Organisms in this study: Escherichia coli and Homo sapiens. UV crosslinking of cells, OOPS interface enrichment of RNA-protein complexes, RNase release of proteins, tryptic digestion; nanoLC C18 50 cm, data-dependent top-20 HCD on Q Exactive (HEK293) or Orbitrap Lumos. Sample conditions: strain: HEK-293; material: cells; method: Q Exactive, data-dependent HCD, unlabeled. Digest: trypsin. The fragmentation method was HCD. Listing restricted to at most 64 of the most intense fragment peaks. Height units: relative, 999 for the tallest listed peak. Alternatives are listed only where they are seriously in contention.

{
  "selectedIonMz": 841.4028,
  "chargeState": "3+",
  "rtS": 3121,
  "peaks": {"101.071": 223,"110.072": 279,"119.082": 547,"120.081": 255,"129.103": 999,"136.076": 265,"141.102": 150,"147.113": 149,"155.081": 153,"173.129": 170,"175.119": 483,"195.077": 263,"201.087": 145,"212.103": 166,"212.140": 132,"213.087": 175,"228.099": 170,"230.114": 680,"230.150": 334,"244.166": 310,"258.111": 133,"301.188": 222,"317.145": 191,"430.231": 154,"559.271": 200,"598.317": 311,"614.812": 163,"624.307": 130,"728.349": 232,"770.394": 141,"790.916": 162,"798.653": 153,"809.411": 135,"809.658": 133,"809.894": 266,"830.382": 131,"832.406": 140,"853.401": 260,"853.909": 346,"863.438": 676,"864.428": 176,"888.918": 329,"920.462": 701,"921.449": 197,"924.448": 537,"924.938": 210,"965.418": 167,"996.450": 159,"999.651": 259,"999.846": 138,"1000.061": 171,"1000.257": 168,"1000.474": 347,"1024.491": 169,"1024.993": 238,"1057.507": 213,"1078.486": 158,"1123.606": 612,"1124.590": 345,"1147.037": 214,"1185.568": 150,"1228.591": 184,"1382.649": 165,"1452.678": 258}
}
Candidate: TQSSASLAASYAAQQH(cam)PQAAASYR [very low, 35%]
Observed mass: 2521.187 Da
Peaks accounted for: 230.114 = b2, 863.438 = y8, 924.448 = y17++, 175.119 = y1, 853.909 = y15++ M+1, 888.918 = y16++, 110.072 = Imm-H, 809.894 = y14++, 136.076 = Imm-Y, 853.401 = y15++, 1024.993 = y19++ M+1, 728.349 = y13++, 101.071 = Imm-Q, 1147.037 = y22++, 1057.507 = y9, 317.145 = b3, 213.087 = b2-NH3, 1024.491 = y19++, 212.103 = b2-H2O, 1185.568 = y10, 830.382 = b16++